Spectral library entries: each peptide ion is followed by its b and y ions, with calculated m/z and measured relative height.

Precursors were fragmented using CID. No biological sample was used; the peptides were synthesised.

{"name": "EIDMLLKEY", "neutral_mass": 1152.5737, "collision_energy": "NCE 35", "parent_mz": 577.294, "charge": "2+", "masses": [182.081, 243.134, 311.124, 333.197, 358.161, 398.717, 422.236, 439.219, 456.231, 486.757, 489.201, 512.773, 552.303, 602.285, 665.387, 715.370, 796.427, 843.464, 911.454, 972.507], "heights": [240, 60, 90, 30, 50, 20, 10, 1000, 40, 370, 80, 40, 630, 130, 330, 270, 100, 160, 220, 380], "annotation": ["y1+", "b2+", "y2+", "y5++", "b3+", "y6++", "b7++", "y3+", "y7++", "b8++", "b4+", "y8++", "y4+", "b5+", "y5+", "b6+", "y6+", "b7+", "y7+", "b8+"]}

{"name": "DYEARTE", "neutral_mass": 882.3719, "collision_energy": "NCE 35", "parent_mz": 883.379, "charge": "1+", "masses": [408.140, 476.246, 479.177, 605.289, 635.278, 736.326, 768.352], "heights": [10, 380, 10, 20, 130, 70, 1000], "annotation": ["b3+", "y4+", "b4+", "y5+", "b5+", "b6+", "y6+"]}

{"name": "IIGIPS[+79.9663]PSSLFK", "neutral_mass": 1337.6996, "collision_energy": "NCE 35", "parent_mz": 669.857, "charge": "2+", "masses": [227.175, 284.197, 294.181, 397.281, 471.720, 494.334, 528.262, 556.773, 613.315, 661.332, 678.382, 845.417, 942.433, 1045.533, 1112.539, 1192.601], "heights": [80, 180, 40, 200, 130, 20, 10, 20, 80, 100, 30, 80, 1000, 20, 130, 20], "annotation": ["b2+", "b3+", "y2+", "b4+", "y8++", "b5+", "y9++", "y10++", "y11++", "b6+", "y6+", "b8+", "y8+", "b10+", "y10+", "b11+"]}

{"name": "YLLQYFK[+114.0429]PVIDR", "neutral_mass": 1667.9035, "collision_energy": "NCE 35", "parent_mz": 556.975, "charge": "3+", "masses": [175.119, 277.155, 290.146, 300.179, 390.239, 403.230, 421.248, 494.782, 502.298, 518.297, 535.787, 576.314, 599.351, 633.848, 640.343, 681.361, 696.885, 753.427, 828.429, 841.489, 1070.567, 1151.621], "heights": [10, 130, 10, 260, 80, 80, 250, 90, 60, 80, 290, 140, 1000, 10, 50, 70, 530, 40, 110, 10, 90, 10], "annotation": ["y1+", "b2+", "y2+", "y5++", "b3+", "y3+", "y6++", "y7++", "y4+", "b4+", "b7++", "y8++", "y5+", "b9++", "y9++", "b5+", "y10++", "y11++", "b6+", "y6+", "b7+", "y8+"]}

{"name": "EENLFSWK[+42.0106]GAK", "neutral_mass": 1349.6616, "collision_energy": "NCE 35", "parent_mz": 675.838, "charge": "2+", "masses": [259.092, 275.171, 373.135, 445.277, 486.219, 546.795, 631.356, 633.288, 718.388, 720.320, 865.457, 906.399, 978.541, 1076.505, 1092.584, 1133.526, 1204.563], "heights": [30, 130, 50, 150, 110, 50, 230, 160, 1000, 40, 960, 10, 90, 60, 120, 10, 60], "annotation": ["b2+", "y3+", "b3+", "y4+", "b4+", "y9++", "y5+", "b5+", "y6+", "b6+", "y7+", "b7+", "y8+", "b8+", "y9+", "b9+", "b10+"]}

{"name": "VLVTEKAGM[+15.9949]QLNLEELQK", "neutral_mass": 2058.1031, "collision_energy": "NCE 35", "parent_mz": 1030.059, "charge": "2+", "masses": [312.228, 388.255, 517.298, 542.318, 631.326, 646.341, 670.413, 707.392, 741.451, 759.425, 771.913, 798.472, 836.435, 873.468, 874.448, 892.977, 923.983, 945.507, 957.006, 980.525, 986.552, 1073.566, 1114.610, 1186.650, 1261.646, 1300.693, 1318.667, 1389.704, 1413.777, 1517.799, 1542.820, 1671.862, 1747.890, 1784.946], "heights": [62, 250, 438, 188, 62, 438, 188, 125, 812, 625, 125, 250, 188, 625, 1000, 62, 312, 188, 188, 125, 750, 125, 312, 250, 125, 188, 875, 625, 438, 188, 188, 250, 62, 125], "annotation": ["b3+", "y3+", "y4+", "b5+", "y10++", "y5+", "b6+", "b13++", "b7+", "y6+", "b14++", "b8+", "b15++", "y7+", "y15++", "b16++", "y16++", "b9+", "b17++", "y17++", "y8+", "b10+", "y9+", "b11+", "y10+", "b12+", "y11+", "y12+", "b13+", "y13+", "b14+", "b15+", "y15+", "b16+"]}

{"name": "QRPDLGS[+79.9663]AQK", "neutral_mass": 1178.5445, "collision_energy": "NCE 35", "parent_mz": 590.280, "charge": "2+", "masses": [275.171, 285.167, 285.618, 305.669, 334.180, 342.160, 346.208, 382.220, 399.673, 417.679, 448.200, 453.197, 497.247, 513.207, 517.227, 526.250, 610.331, 667.352, 683.312, 798.339, 834.351, 895.392, 905.388, 1033.446, 1051.493], "heights": [200, 200, 50, 10, 10, 130, 360, 110, 250, 750, 220, 100, 860, 210, 320, 1000, 50, 180, 540, 100, 220, 500, 230, 310, 10], "annotation": ["y2+", "b2+", "y5++", "b5++", "b6++", "y6++", "y3+", "b3+", "y7++", "b7++", "y8++", "b8++", "b4+", "y4+", "b9++", "y9++", "b5+", "b6+", "y6+", "y7+", "b7+", "y8+", "b8+", "b9+", "y9+"]}